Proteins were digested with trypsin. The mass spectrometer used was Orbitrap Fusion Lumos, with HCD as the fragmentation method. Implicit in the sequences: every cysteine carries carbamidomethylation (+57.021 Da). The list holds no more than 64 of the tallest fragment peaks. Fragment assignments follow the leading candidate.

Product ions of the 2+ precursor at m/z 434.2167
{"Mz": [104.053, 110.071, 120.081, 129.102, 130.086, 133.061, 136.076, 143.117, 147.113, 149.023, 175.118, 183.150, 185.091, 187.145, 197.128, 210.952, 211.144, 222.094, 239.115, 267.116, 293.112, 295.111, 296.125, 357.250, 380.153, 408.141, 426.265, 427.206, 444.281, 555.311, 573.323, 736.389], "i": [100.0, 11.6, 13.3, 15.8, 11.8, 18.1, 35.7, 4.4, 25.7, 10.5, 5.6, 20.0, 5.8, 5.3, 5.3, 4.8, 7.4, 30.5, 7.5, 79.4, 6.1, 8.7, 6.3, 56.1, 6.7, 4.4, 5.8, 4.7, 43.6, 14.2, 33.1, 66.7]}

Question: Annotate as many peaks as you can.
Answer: 147.113 y1 +K; 357.250 y3 +PI; 444.281 y4 +S; 573.323 y5 +E; 736.389 y6 +Y; 295.111 b2 +MY; 129.102 y1-H2O; 130.086 y1-NH3; 555.311 y5-H2O; 267.116 a2; 183.150 int PI-CO; 185.091 int SP; 211.144 int PI; 293.112 int YE; 104.053 immonium M; 136.076 immonium Y

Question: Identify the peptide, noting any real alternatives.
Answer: {"MYESPIK": "99%"}

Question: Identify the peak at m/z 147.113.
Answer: m/z: 147.113 | Ion: y1 | Description: the last residue (K), charge 1+

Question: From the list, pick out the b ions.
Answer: b2.

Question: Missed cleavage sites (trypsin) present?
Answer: No missed sites.